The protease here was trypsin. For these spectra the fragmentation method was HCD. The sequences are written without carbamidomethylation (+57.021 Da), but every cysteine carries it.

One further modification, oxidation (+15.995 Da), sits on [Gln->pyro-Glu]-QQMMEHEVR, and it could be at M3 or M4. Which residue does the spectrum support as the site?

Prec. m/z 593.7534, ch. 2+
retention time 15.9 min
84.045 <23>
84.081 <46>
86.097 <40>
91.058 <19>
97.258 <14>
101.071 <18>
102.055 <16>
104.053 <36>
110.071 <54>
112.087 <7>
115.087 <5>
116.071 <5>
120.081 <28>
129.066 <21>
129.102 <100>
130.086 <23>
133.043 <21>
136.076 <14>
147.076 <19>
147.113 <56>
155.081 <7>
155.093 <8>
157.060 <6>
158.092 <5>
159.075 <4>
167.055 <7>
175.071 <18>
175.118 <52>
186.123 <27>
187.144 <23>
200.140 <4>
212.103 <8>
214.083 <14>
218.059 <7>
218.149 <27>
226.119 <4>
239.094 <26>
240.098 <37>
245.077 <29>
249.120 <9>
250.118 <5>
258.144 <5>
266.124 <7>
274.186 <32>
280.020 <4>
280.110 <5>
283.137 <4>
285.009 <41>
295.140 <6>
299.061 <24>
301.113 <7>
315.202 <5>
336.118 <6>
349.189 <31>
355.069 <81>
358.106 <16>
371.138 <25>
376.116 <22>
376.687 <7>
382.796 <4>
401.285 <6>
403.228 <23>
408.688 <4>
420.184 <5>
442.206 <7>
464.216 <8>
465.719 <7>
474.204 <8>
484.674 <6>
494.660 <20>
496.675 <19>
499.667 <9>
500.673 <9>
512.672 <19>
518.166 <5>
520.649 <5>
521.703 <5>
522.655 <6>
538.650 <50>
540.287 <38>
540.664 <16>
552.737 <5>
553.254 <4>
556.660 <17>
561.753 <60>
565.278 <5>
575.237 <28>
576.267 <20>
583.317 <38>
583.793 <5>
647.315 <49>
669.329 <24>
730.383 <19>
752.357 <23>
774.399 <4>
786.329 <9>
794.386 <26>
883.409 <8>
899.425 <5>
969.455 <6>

Looking at b3 at 371.138 and y6^2 at 408.688, the match is with M4, not with M3. The peptide is [Gln->pyro-Glu]-QQMM[Oxidation]EHEVR; the site is M4.

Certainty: confident
Assigned peaks: a1 at 84.045 | immonium Q at 101.071 | immonium E at 102.055 | immonium M at 104.053 | immonium H at 110.071 | immonium R-17 at 112.087 | y1-17 at 158.092 | y1 at 175.118 | a2 at 212.103 | b2 at 240.098 | y2 at 274.186 | b3 at 371.138 | y6-64^2 at 376.687 | y3 at 403.228 | y6^2 at 408.688 | y7-64^2 at 442.206 | y7^2 at 474.204 | b4 at 518.166 | y4 at 540.287 | p-64^2 at 561.753 | y5 at 669.329 | y7-64 at 883.409